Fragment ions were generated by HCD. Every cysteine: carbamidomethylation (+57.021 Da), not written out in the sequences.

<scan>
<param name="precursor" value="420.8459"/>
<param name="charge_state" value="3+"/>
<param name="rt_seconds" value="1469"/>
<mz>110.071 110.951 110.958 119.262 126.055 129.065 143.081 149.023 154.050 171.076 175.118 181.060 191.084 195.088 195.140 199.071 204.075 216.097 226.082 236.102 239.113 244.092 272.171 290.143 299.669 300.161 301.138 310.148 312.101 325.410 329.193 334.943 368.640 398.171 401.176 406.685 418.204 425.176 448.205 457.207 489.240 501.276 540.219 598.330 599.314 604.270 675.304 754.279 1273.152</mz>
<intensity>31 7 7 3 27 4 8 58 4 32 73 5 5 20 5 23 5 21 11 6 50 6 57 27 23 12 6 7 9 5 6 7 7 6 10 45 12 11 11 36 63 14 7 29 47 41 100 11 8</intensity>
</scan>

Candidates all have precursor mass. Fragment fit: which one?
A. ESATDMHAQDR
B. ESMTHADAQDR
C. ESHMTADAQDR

It is B, ESMTHADAQDR. Series b and y, matched ions: 4 for A, 8 for B and 6 for C.

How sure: near certain
Labelled peaks: 110.071: H immonium, 175.118: y(1), 199.071: b(2)-H2O, 216.097: int(QD-CO), 239.113: int(TH), 244.092: int(QD), 290.143: y(2), 310.148: int(THA), 398.171: y(7)-NH3++, 401.176: y(3)-NH3, 406.685: y(7)++, 418.204: y(3), 425.176: int(THAD), 448.205: y(8)-H2O++, 457.207: y(8)++, 489.240: y(4), 604.270: y(5), 675.304: y(6), 754.279: b(7)-H2O